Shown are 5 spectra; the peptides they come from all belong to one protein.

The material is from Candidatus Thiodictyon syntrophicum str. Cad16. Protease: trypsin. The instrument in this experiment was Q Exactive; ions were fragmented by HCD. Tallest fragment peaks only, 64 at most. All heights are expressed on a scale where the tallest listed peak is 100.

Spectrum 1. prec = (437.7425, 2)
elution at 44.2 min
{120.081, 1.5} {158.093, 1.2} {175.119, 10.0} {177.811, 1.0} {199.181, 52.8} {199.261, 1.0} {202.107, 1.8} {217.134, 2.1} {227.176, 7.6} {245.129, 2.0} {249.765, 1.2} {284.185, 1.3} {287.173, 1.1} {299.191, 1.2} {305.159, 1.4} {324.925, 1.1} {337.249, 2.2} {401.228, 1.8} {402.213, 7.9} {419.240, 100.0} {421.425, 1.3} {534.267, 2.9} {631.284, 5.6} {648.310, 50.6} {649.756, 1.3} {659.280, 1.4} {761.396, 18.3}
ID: IINDPFR
Confidence in the match: 0.99
Matched peaks:
{120.081, 1.5}(imm. F) {158.093, 1.2}(y1-NH3+) {175.119, 10.0}(y1+) {177.811, 1.0}(?) {199.181, 52.8}(a2+) {199.261, 1.0}(?) {202.107, 1.8}(?) {217.134, 2.1}(internal PF-CO) {227.176, 7.6}(b2+) {245.129, 2.0}(internal PF) {249.765, 1.2}(?) {284.185, 1.3}(?) {287.173, 1.1}(?) {299.191, 1.2}(?) {305.159, 1.4}(y2-NH3+) {324.925, 1.1}(?) {337.249, 2.2}(?) {401.228, 1.8}(y3-H2O+) {402.213, 7.9}(y3-NH3+) {419.240, 100.0}(y3+) {421.425, 1.3}(?) {534.267, 2.9}(y4+) {631.284, 5.6}(y5-NH3+) {648.310, 50.6}(y5+) {649.756, 1.3}(?) {659.280, 1.4}(?) {761.396, 18.3}(y6+)

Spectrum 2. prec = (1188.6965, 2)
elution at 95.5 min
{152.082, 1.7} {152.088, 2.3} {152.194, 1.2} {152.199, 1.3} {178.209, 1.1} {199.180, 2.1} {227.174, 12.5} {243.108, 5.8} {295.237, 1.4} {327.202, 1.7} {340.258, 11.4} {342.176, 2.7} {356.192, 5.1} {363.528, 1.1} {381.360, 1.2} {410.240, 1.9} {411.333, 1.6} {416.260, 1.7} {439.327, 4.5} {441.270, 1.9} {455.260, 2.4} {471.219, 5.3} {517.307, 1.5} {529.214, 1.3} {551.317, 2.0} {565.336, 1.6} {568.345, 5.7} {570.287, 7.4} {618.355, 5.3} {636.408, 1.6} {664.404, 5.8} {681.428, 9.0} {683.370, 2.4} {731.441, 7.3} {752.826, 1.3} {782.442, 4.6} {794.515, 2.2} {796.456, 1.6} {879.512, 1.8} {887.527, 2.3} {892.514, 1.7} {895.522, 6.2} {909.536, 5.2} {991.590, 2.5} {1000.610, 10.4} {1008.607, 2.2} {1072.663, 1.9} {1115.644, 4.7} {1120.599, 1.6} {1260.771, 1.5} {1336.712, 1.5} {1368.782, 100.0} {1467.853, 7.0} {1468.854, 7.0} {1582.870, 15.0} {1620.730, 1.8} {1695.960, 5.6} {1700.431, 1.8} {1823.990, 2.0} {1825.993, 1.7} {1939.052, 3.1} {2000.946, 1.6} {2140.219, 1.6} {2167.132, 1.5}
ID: LIIVNQIDVPGVDLGVLTTQIR
Confidence in the match: 0.99
Matched peaks:
{152.082, 1.7}(?) {152.088, 2.3}(?) {152.194, 1.2}(?) {152.199, 1.3}(?) {178.209, 1.1}(?) {199.180, 2.1}(a2+) {227.174, 12.5}(b2+) {243.108, 5.8}(internal NQ) {295.237, 1.4}(?) {327.202, 1.7}(internal IVN) {340.258, 11.4}(b3+) {342.176, 2.7}(internal VNQ) {356.192, 5.1}(internal NQI) {363.528, 1.1}(?) {381.360, 1.2}(?) {410.240, 1.9}(?) {411.333, 1.6}(a4+) {416.260, 1.7}(y3+) {439.327, 4.5}(b4+) {441.270, 1.9}(?) {455.260, 2.4}(internal IVNQ) {471.219, 5.3}(internal NQID) {517.307, 1.5}(y4+) {529.214, 1.3}(?) {551.317, 2.0}(?) {565.336, 1.6}(?) {568.345, 5.7}(?) {570.287, 7.4}(?) {618.355, 5.3}(y5+) {636.408, 1.6}(?) {664.404, 5.8}(b6-NH3+) {681.428, 9.0}(b6+) {683.370, 2.4}(?) {731.441, 7.3}(y6+) {752.826, 1.3}(?) {782.442, 4.6}(?) {794.515, 2.2}(b7+) {796.456, 1.6}(?) {879.512, 1.8}(?) {887.527, 2.3}(y8+) {892.514, 1.7}(b8-NH3+) {895.522, 6.2}(?) {909.536, 5.2}(b8+) {991.590, 2.5}(?) {1000.610, 10.4}(y9+) {1008.607, 2.2}(b9+) {1072.663, 1.9}(?) {1115.644, 4.7}(y10+) {1120.599, 1.6}(?) {1260.771, 1.5}(?) {1336.712, 1.5}(?) {1368.782, 100.0}(y13+) {1467.853, 7.0}(y14+) {1468.854, 7.0}(y14+ isotope) {1582.870, 15.0}(y15+) {1620.730, 1.8}(?) {1695.960, 5.6}(y16+) {1700.431, 1.8}(?) {1823.990, 2.0}(?) {1825.993, 1.7}(?) {1939.052, 3.1}(?) {2000.946, 1.6}(?) {2140.219, 1.6}(?) {2167.132, 1.5}(?)

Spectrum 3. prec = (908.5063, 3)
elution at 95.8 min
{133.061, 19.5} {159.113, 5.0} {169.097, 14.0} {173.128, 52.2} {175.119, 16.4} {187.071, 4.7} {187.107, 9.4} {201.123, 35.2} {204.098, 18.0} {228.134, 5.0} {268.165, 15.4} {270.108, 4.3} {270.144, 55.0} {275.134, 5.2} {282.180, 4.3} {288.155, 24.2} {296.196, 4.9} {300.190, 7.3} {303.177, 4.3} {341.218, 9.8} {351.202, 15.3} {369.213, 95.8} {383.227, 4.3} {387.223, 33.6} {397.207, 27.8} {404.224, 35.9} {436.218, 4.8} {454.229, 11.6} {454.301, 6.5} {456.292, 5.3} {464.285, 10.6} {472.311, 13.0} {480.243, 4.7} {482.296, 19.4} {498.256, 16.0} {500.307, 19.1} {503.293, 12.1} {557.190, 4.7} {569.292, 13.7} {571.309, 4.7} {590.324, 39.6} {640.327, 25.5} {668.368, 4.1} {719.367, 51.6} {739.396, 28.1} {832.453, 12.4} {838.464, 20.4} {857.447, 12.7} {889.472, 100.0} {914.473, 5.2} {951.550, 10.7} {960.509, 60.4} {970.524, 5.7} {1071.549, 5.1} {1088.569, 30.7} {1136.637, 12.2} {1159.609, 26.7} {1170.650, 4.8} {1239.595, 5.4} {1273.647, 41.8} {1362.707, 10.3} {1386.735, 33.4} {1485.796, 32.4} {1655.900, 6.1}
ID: SISVLPAVETAAVVINAQAGIESVTQR
Confidence in the match: 0.99
Matched peaks:
{133.061, 19.5}(?) {159.113, 5.0}(internal SV-CO) {169.097, 14.0}(internal PA) {173.128, 52.2}(a2+) {175.119, 16.4}(y1+) {187.071, 4.7}(?) {187.107, 9.4}(internal SV) {201.123, 35.2}(b2+) {204.098, 18.0}(?) {228.134, 5.0}(internal IN) {268.165, 15.4}(internal PAV) {270.108, 4.3}(?) {270.144, 55.0}(b3-H2O+) {275.134, 5.2}(?) {282.180, 4.3}(internal LPA) {288.155, 24.2}(b3+) {296.196, 4.9}(?) {300.190, 7.3}(internal ISV) {303.177, 4.3}(y2+) {341.218, 9.8}(internal AAVV) {351.202, 15.3}(?) {369.213, 95.8}(b4-H2O+) {383.227, 4.3}(?) {387.223, 33.6}(b4+) {397.207, 27.8}(internal PAVE) {404.224, 35.9}(y3+) {436.218, 4.8}(?) {454.229, 11.6}(?) {454.301, 6.5}(?) {456.292, 5.3}(?) {464.285, 10.6}(?) {472.311, 13.0}(a5+) {480.243, 4.7}(?) {482.296, 19.4}(b5-H2O+) {498.256, 16.0}(internal PAVET) {500.307, 19.1}(b5+) {503.293, 12.1}(y4+) {557.190, 4.7}(?) {569.292, 13.7}(internal PAVETA) {571.309, 4.7}(?) {590.324, 39.6}(y5+) {640.327, 25.5}(?) {668.368, 4.1}(?) {719.367, 51.6}(y6+) {739.396, 28.1}(?) {832.453, 12.4}(y7+) {838.464, 20.4}(?) {857.447, 12.7}(?) {889.472, 100.0}(y8+) {914.473, 5.2}(?) {951.550, 10.7}(?) {960.509, 60.4}(y9+) {970.524, 5.7}(?) {1071.549, 5.1}(y10-NH3+) {1088.569, 30.7}(y10+) {1136.637, 12.2}(?) {1159.609, 26.7}(y11+) {1170.650, 4.8}(?) {1239.595, 5.4}(?) {1273.647, 41.8}(y12+) {1362.707, 10.3}(?) {1386.735, 33.4}(y13+) {1485.796, 32.4}(y14+) {1655.900, 6.1}(y16+)

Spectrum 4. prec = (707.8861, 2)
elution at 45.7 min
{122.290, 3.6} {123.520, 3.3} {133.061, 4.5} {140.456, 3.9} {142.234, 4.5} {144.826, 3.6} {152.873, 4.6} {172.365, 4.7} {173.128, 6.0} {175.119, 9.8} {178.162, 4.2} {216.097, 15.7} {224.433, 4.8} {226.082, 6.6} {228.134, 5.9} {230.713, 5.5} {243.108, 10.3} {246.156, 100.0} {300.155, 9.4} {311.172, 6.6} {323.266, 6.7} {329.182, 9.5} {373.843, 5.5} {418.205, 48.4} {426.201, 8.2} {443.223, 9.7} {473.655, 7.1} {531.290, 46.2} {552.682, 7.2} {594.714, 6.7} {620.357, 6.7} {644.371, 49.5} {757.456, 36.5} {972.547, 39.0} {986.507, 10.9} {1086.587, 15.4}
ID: ISQNSQLLIGDAR
Confidence in the match: 0.99
Matched peaks:
{122.290, 3.6}(?) {123.520, 3.3}(?) {133.061, 4.5}(?) {140.456, 3.9}(?) {142.234, 4.5}(?) {144.826, 3.6}(?) {152.873, 4.6}(?) {172.365, 4.7}(?) {173.128, 6.0}(a2+) {175.119, 9.8}(y1+) {178.162, 4.2}(?) {216.097, 15.7}(internal SQ) {224.433, 4.8}(?) {226.082, 6.6}(?) {228.134, 5.9}(?) {230.713, 5.5}(?) {243.108, 10.3}(internal QN) {246.156, 100.0}(y2+) {300.155, 9.4}(?) {311.172, 6.6}(b3-H2O+) {323.266, 6.7}(?) {329.182, 9.5}(b3+) {373.843, 5.5}(?) {418.205, 48.4}(y4+) {426.201, 8.2}(b4-NH3+) {443.223, 9.7}(b4+) {473.655, 7.1}(?) {531.290, 46.2}(y5+) {552.682, 7.2}(?) {594.714, 6.7}(?) {620.357, 6.7}(?) {644.371, 49.5}(y6+) {757.456, 36.5}(y7+) {972.547, 39.0}(y9+) {986.507, 10.9}(?) {1086.587, 15.4}(y10+)

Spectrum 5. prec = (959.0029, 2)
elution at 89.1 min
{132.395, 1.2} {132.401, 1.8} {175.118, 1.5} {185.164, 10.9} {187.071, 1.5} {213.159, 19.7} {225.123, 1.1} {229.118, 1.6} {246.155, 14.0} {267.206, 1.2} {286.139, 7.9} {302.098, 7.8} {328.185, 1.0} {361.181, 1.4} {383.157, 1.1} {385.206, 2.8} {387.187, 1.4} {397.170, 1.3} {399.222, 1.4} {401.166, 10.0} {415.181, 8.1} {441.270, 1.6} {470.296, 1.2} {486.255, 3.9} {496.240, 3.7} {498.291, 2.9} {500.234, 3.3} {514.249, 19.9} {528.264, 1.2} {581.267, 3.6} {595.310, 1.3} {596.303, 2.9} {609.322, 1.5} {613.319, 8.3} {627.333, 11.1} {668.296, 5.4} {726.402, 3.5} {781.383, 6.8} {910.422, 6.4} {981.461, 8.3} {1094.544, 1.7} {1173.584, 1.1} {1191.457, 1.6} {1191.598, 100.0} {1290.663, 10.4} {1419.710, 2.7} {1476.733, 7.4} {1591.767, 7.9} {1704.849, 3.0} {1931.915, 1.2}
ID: IVIDGEVPLAELSGYDAR
Confidence in the match: 0.99
Matched peaks:
{132.395, 1.2}(?) {132.401, 1.8}(?) {175.118, 1.5}(y1+) {185.164, 10.9}(a2+) {187.071, 1.5}(internal GE) {213.159, 19.7}(b2+) {225.123, 1.1}(?) {229.118, 1.6}(internal ID) {246.155, 14.0}(y2+) {267.206, 1.2}(?) {286.139, 7.9}(internal IDG) {302.098, 7.8}(internal DGE) {328.185, 1.0}(internal VID) {361.181, 1.4}(y3+) {383.157, 1.1}(?) {385.206, 2.8}(internal VIDG) {387.187, 1.4}(internal ELSG) {397.170, 1.3}(?) {399.222, 1.4}(?) {401.166, 10.0}(internal DGEV) {415.181, 8.1}(internal IDGE) {441.270, 1.6}(b4+) {470.296, 1.2}(a5+) {486.255, 3.9}(?) {496.240, 3.7}(?) {498.291, 2.9}(b5+) {500.234, 3.3}(?) {514.249, 19.9}(?) {528.264, 1.2}(?) {581.267, 3.6}(y5+) {595.310, 1.3}(?) {596.303, 2.9}(y11++) {609.322, 1.5}(b6-H2O+) {613.319, 8.3}(?) {627.333, 11.1}(b6+) {668.296, 5.4}(y6+) {726.402, 3.5}(b7+) {781.383, 6.8}(y7+) {910.422, 6.4}(y8+) {981.461, 8.3}(y9+) {1094.544, 1.7}(y10+) {1173.584, 1.1}(y11-H2O+) {1191.457, 1.6}(?) {1191.598, 100.0}(y11+) {1290.663, 10.4}(y12+) {1419.710, 2.7}(y13+) {1476.733, 7.4}(y14+) {1591.767, 7.9}(y15+) {1704.849, 3.0}(y16+) {1931.915, 1.2}(?)

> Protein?
Elongation factor G (fusA, A0A2K8UCW1).

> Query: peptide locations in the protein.
SISVLPAVETAAVVINAQAGIESVTQR (91-117), LIIVNQIDVPGVDLGVLTTQIR (130-151), IINDPFR (299-305), ISQNSQLLIGDAR (318-330), IVIDGEVPLAELSGYDAR (626-643).

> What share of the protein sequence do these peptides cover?
Out of 681 residues, 87; that is 13%.